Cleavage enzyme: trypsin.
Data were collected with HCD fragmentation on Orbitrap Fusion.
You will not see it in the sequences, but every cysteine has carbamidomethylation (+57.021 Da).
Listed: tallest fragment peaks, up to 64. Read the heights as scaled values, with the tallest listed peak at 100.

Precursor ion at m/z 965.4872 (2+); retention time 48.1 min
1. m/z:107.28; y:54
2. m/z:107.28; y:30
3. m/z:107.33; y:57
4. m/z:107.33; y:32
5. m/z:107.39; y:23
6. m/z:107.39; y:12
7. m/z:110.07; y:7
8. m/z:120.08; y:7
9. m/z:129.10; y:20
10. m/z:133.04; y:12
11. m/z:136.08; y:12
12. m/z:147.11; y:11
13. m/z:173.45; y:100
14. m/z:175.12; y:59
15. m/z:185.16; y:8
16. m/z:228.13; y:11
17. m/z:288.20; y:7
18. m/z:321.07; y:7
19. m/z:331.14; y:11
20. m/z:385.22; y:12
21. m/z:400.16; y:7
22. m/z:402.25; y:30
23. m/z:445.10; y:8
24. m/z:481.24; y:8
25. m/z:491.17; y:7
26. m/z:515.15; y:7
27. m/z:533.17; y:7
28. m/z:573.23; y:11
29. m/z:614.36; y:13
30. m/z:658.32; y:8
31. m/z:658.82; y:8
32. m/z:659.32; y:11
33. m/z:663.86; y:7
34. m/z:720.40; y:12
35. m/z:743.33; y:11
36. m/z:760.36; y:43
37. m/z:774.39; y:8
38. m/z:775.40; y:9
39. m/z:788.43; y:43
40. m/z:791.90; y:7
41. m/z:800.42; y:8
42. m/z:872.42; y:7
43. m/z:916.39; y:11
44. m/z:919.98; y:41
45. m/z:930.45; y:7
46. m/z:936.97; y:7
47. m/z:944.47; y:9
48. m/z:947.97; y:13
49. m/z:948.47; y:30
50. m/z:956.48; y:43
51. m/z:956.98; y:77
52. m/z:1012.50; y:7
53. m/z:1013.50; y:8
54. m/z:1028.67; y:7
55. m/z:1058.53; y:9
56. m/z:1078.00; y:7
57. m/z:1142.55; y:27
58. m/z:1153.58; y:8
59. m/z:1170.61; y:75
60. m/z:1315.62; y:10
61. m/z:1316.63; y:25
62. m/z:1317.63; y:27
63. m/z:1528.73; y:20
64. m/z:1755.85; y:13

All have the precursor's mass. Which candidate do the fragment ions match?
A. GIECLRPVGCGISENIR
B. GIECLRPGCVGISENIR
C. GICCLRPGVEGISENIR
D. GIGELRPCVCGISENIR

(C)
Match counts for b and y ions: 9 for A, 8 for B, 16 for C and 10 for D.

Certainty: almost certain
Interpreted peaks:
ion	m/z
y1	175.12
y2	288.20
y3	402.25
y7	788.43
y11	1170.61
y12^2	663.86
y13^2	720.40
y14^2	800.42
y16^2	936.97
b3	331.14
b4	491.17
b6	760.36
b9	1013.50
b10	1142.55
b14	1528.73
b16	1755.85
y3-NH3	385.22
y11-NH3	1153.58
y14-NH3^2	791.90
b6-NH3	743.33
p-H2O^2	956.48
p-NH3^2	956.98
int. NI	228.13
int. CC	321.07
immonium C(cam)	133.04